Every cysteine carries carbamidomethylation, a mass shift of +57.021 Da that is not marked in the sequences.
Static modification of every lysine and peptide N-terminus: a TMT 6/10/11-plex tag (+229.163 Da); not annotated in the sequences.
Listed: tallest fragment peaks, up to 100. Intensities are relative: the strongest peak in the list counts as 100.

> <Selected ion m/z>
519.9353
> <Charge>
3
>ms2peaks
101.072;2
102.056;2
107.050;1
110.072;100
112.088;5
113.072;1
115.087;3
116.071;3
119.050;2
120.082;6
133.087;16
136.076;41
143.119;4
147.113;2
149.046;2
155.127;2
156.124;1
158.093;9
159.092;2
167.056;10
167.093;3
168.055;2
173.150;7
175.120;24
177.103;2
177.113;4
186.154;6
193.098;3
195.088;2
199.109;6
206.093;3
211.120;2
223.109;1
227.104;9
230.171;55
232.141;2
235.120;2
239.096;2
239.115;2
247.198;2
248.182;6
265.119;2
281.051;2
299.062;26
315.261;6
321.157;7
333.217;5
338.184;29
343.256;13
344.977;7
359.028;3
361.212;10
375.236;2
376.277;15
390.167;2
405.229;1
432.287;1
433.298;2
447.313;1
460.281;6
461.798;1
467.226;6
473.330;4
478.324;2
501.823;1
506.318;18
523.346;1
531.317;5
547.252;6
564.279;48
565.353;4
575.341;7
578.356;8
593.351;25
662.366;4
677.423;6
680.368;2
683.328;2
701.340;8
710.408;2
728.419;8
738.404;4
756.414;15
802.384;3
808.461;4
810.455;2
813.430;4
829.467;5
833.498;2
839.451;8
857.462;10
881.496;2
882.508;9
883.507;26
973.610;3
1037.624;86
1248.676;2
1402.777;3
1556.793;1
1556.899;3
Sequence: LYSYTHPEYR
Confidence: 99%
Mods: only the fixed ones
Precursor mass error: +0.9 ppm
Cleavages seen: 9 of 9
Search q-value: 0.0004
Measured neutral mass: 1556.784 Da
Order not shown by the fragments: none
Peak identities:
- y1, 175.120
- y2, 338.184
- y3, 467.226
- y4, 564.279
- y5, 701.340
- y6, 802.384
- b1, 343.256
- b2, 506.318
- b3, 593.351
- b4, 756.414
- b5, 857.462
- y1-NH3, 158.093
- y2-NH3, 321.157
- y4-NH3, 547.252
- y5-H2O, 683.328
- b3-H2O, 575.341
- b4-H2O, 738.404
- b5-H2O, 839.451
- a1, 315.261
- a2, 478.324
- a3, 565.353
- a4, 728.419
- a5, 829.467
- int PE-CO, 199.109
- int TH-CO, 211.120
- int PE, 227.104
- int HP, 235.120
- int TH, 239.115
- int YT, 265.119
- int PEY, 390.167
- imm(E), 102.056
- imm(H), 110.072
- imm(R-NH3), 112.088
- imm(Y), 136.076
- tag ion, 230.171

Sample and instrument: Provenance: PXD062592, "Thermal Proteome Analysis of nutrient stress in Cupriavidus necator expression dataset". This sample is of Cupriavidus necator H16 origin. Sample conditions: strain: H16; material: cells. Proteins were subjected to digestion with trypsin. Mass spectrometer used: Q Exactive. Fragment m/z values are singly charged equivalents where a charge could be assigned, and as recorded otherwise.